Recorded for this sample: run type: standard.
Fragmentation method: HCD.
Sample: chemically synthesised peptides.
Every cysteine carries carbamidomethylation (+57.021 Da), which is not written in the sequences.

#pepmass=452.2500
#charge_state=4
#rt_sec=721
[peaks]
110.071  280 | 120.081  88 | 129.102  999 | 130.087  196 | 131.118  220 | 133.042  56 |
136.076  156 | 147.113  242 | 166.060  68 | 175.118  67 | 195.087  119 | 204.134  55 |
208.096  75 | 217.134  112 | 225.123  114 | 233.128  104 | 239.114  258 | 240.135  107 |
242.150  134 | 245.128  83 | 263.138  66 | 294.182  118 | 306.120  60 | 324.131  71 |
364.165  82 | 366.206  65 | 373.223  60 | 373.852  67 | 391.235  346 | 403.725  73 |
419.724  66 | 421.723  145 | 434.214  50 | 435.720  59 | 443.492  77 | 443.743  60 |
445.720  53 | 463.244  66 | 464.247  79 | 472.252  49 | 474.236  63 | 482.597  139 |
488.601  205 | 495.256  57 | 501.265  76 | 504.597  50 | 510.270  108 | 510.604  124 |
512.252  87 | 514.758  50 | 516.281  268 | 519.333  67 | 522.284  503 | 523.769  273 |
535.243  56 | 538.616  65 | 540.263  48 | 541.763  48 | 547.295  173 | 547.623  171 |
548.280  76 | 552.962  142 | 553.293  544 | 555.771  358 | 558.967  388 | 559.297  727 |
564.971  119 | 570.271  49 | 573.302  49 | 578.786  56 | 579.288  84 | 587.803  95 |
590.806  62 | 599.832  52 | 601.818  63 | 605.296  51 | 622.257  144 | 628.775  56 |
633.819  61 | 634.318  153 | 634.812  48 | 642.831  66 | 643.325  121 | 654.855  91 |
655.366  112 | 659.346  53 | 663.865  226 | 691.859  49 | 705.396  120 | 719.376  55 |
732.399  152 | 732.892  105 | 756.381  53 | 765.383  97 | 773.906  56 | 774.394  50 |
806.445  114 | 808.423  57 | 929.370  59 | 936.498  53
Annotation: 147.11 is y1 | 294.18 is y2 | 391.24 is y3 | 519.33 is y4 | 705.40 is y6 | 806.45 is y7 | 403.73 is y7²⁺ | 472.25 is y8²⁺ | 599.83 is y10²⁺ | 663.87 is y11²⁺ | 732.40 is y12²⁺ | 488.60 is y12³⁺ | 522.28 is y13³⁺ | 564.97 is y14³⁺ | 242.15 is b2 | 129.10 is y1-H2O | 130.09 is y1-NH3 | 373.22 is y3-H2O | 463.24 is y8-H2O²⁺ | 654.86 is y11-H2O²⁺ | 655.37 is y11-NH3²⁺ | 773.91 is y13-H2O²⁺ | 225.12 is b2-NH3 | 110.07 is Imm-H | 120.08 is Imm-F
Suggested sequence: LQTHQRVHTGEKPFK (confidence 99%)
PTMs: none
Molecular formula: C80H128N26O22
Calculated mass: 1804.9696 Da
Neutral mass: 1804.971 Da
Order not shown by the fragments: R6-V7, G10-E11